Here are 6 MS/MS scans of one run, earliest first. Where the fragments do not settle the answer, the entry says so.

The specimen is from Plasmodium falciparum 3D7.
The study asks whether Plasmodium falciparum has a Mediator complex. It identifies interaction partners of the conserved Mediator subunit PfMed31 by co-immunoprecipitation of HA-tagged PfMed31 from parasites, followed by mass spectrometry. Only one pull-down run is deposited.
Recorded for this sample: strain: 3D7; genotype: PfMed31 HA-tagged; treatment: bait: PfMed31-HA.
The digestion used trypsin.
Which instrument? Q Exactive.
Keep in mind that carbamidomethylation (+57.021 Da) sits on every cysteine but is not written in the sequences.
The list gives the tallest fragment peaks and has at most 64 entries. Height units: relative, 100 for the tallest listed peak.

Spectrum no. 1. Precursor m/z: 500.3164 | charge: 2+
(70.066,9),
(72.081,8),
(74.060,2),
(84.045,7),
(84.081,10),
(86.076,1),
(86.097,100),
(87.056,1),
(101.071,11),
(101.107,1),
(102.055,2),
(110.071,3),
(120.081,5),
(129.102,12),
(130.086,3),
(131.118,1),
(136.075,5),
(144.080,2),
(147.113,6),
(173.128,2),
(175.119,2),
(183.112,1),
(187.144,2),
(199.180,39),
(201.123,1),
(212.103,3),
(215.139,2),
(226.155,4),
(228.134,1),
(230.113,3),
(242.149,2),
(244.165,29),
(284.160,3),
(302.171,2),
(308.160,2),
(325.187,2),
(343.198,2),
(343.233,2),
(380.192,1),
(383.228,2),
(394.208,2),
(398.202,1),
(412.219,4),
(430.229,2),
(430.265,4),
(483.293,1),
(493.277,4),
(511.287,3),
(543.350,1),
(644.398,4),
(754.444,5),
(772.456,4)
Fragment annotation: 147.113 (y1 +K), 244.165 (y2 +P), 343.233 (y3 +V), 430.265 (y4 +S), 543.350 (y5 +I), 644.398 (y6 +T), 772.456 (y7 +Q), 129.102 (y1-H2O), 130.086 (y1-NH3), 226.155 (y2-H2O), 754.444 (y7-H2O), 199.180 (a2), 173.128 (internal IS-CO), 183.112 (internal IS-H2O), 187.144 (internal TI-CO), 201.123 (internal IS), 212.103 (internal QT-H2O), 215.139 (internal TI), 230.113 (internal QT), 242.149 (internal IQ), 284.160 (internal SVP), 302.171 (internal TIS), 325.187 (internal IQT-H2O), 343.198 (internal IQT), 430.229 (internal QTIS), 70.066 (immonium P), 72.081 (immonium V), 74.060 (immonium T), 84.045 (immonium Q-NH3), 84.081 (immonium K-NH3), 86.097 (immonium L/I), 101.071 (immonium Q), 101.107 (immonium K)
Proposed sequence: LIQTISVPK at M+1 (almost certain)
Chemical formula: C46H83N11O13
From protein: Uncharacterized protein (PF3D7_1327400, A0A5K1K8S4)

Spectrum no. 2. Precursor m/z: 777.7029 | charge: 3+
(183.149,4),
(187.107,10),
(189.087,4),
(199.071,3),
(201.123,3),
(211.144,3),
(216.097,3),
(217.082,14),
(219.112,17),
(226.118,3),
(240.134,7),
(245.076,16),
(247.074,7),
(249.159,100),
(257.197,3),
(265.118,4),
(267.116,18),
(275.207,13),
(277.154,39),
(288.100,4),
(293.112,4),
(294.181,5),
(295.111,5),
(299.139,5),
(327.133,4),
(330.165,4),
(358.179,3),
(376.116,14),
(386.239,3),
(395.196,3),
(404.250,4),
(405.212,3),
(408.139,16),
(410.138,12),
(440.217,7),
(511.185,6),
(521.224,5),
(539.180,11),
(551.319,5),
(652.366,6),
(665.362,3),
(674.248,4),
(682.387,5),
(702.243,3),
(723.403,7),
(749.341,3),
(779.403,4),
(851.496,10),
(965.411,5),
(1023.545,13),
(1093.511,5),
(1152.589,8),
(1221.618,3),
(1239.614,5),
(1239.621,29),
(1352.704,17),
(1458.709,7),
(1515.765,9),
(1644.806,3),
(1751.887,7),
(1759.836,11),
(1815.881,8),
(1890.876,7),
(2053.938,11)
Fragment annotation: 275.207 (y2 +KK), 404.250 (y3 +E), 551.319 (y4 +F), 652.366 (y5 +T), 723.403 (y6 +A), 851.496 (y7 +K), 1023.545 (y9 +GD), 1152.589 (y10 +E), 1239.621 (y11 +S), 1352.704 (y12 +L), 1515.765 (y13 +Y), 1644.806 (y14 +E), 1759.836 (y15 +D), 1890.876 (y16 +M), 2053.938 (y17 +Y), 277.154 (b2 +YL), 440.217 (b3 +Y), 257.197 (y2-H2O), 386.239 (y3-H2O), 1221.618 (y11-H2O), 249.159 (a2), 189.087 (internal SE-CO), 199.071 (internal SE-H2O), 201.123 (internal LS), 217.082 (internal SE), 245.076 (internal DE), 247.074 (internal MD), 265.118 (internal EY-CO), 267.116 (internal YM-CO), 293.112 (internal EY), 295.111 (internal YM), 330.165 (internal LSE), 376.116 (internal MDE), 405.212 (internal FEK), 408.139 (internal DEY), 410.138 (internal YMD), 521.224 (internal DEYL), 539.180 (internal YMDE)
Proposed sequence: YLYMDEYLSEGDKATFEKK at M+1 (almost certain)
Chemical formula: C106H156N22O35S
From protein: High molecular weight rhoptry protein 2 (RhopH2, C0H571)

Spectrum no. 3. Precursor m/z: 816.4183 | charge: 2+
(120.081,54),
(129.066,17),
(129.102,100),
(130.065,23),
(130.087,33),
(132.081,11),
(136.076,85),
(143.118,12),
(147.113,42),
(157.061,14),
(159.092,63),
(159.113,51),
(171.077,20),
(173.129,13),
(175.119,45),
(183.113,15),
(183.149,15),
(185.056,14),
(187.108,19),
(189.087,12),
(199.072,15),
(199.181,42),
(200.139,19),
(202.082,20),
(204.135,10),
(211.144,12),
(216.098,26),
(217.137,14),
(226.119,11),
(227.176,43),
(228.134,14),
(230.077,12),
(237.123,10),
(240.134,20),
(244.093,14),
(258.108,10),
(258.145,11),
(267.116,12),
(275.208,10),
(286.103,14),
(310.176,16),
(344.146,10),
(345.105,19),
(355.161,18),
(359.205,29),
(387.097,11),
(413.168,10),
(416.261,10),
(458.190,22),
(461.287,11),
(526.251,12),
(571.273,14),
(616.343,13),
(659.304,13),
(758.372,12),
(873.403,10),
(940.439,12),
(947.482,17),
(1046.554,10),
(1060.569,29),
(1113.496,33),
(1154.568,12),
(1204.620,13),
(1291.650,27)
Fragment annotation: 147.113 (y1 +K), 275.208 (y2 +K), 461.287 (y3 +W), 947.482 (y7), 1060.569 (y8 +I), 344.146 (b3 +IDD), 458.190 (b4 +N), 571.273 (b5 +I), 129.102 (y1-H2O), 130.087 (y1-NH3), 159.092 (immonium W)
Proposed sequence: IDDNIILDEEWKK at M+1 (almost certain)
Chemical formula: C73H115N17O25
From protein: RNA helicase (PF3D7_0320800, O97285)

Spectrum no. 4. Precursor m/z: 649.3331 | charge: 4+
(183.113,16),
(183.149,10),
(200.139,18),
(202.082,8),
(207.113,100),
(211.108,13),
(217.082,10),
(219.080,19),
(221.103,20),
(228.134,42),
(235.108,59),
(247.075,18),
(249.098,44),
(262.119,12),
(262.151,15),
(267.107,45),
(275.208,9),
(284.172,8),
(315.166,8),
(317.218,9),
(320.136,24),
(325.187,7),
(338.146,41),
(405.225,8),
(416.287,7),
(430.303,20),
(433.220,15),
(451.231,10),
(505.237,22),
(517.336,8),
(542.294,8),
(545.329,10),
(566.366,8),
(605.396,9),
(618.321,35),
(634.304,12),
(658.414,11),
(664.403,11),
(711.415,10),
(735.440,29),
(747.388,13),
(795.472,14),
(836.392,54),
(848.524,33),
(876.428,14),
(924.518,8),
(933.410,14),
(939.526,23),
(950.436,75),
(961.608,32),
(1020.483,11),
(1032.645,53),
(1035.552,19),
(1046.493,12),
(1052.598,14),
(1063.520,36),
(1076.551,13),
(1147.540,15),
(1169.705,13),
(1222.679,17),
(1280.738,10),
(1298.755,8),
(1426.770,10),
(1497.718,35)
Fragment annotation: 317.218 (y3 +GIK), 430.303 (y4 +L), 545.329 (y5 +D), 658.414 (y6 +I), 795.472 (y7 +H), 924.518 (y8 +E), 1222.679 (y11 +GIQ), 1426.770 (y13 +GF), 1020.483 (b9), 1035.552 (y9-NH3)
Proposed sequence: RKNFSDTGNFGFGIQEHIDLGIK at M+1 (highly likely)
Chemical formula: C116H177N33O35
From protein: 60S ribosomal protein L11a, putative (PF3D7_0719600, Q8IBQ6)

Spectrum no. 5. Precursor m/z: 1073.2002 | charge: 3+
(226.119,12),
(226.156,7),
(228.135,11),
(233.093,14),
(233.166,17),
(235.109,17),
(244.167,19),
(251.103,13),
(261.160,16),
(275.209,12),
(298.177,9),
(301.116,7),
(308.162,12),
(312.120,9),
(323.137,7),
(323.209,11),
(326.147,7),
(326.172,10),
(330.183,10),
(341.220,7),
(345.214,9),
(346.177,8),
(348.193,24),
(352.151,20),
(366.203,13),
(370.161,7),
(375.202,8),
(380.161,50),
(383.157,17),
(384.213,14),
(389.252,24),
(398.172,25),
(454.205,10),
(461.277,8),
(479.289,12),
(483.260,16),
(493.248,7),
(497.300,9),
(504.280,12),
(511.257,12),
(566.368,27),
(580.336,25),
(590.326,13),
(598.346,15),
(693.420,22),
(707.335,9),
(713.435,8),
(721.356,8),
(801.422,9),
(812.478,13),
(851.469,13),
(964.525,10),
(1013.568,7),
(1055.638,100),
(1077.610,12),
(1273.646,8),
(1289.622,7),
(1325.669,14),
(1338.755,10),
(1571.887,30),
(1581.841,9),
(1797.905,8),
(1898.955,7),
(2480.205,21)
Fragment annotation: 275.209 (y2 +KK), 389.252 (y3 +N), 590.326 (y5 +SN), 964.525 (y8 +NFL), 1077.610 (y9 +L), 1581.841 (y13), 1797.905 (y15 +SE), 1898.955 (y16 +T), 2480.205 (y21), 251.103 (b2 +YS), 398.172 (b3 +F), 511.257 (b4 +L), 233.093 (b2-H2O), 380.161 (b3-H2O), 493.248 (b4-H2O), 721.356 (b6-NH3), 483.260 (a4), 326.147 (internal NPN), 330.183 (internal SFL-H2O), 341.220 (internal LLN), 348.193 (internal SFL), 375.202 (internal LNF), 454.205 (internal PNNQ), 461.277 (internal SFLL)
Proposed sequence: YSFLLNPNNQQTSEN[Deamidated]EFILNFLSNNKK (about even); YSFLLNPNNQQTSENEFILNFLSN[Deamidated]NKK (less likely)

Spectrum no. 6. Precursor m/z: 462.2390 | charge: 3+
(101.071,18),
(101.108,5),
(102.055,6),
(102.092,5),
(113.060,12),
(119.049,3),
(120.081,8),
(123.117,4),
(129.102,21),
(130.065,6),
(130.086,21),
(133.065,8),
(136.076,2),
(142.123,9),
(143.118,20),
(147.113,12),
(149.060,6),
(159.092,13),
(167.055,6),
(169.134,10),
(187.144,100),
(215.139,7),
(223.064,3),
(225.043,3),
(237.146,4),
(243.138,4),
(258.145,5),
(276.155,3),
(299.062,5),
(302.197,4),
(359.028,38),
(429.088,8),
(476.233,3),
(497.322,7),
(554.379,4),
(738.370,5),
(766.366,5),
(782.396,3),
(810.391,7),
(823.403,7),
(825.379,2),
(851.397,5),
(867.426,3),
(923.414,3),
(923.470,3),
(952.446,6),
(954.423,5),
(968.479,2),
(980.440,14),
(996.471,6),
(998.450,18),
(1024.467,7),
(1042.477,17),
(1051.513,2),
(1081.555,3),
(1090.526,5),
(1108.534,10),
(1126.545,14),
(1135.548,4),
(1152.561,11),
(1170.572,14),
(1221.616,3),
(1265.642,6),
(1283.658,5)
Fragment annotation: 147.113 (y1 +K), 276.155 (y2 +E), 968.479 (y7), 1170.572 (y9 +TT), 1283.658 (y10 +I), 215.139 (b2 +TI), 810.391 (b7), 996.471 (b8 +W), 129.102 (y1-H2O), 130.086 (y1-NH3), 258.145 (y2-H2O), 476.233 (y7-NH3++), 1051.513 (y8-H2O), 1152.561 (y9-H2O), 1265.642 (y10-H2O), 187.144 (a2), 782.396 (a7), 101.108 (immonium K), 102.055 (immonium E), 159.092 (immonium W)
Proposed sequence: TITTILEWLEK with a calcium ion in place of two protons (+37.947 Da); the site is not settled (highly likely)